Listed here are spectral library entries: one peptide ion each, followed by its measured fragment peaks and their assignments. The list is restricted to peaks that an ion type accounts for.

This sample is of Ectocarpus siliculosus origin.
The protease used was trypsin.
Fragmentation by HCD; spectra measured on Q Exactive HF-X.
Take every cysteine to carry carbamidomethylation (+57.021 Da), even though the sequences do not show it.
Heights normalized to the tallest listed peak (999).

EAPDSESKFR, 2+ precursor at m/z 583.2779
84.045 27 imm(E-H2O)
84.082 63 imm(K-NH3)
102.056 43 a1
120.081 74 imm(F)
173.092 210 a2
175.119 138 y1
183.077 69 b2-H2O
185.092 68 internal PD-CO
201.087 75 b2
213.087 163 internal PD
300.122 42 internal PDS
322.187 51 y2
377.198 92 y6 2+
434.712 35 y7 2+
450.282 24 y3
474.234 110 y8-H2O 2+
483.239 999 y8 2+
518.758 74 y9 2+
537.317 95 y4
574.273 169 p-H2O 2+
666.359 48 y5
753.390 159 y6
868.415 156 y7
965.468 168 y8
Match confidence: firm, 99%

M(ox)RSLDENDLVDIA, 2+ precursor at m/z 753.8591
203.140 213 y2
489.203 999 b8 2+
545.745 253 b9 2+
619.286 170 b5
748.327 171 b6
977.400 995 b8
1090.487 485 b9
1189.546 250 b10
1240.579 227 b11-CH4SO
1304.581 642 b11
Match confidence: firm, 99%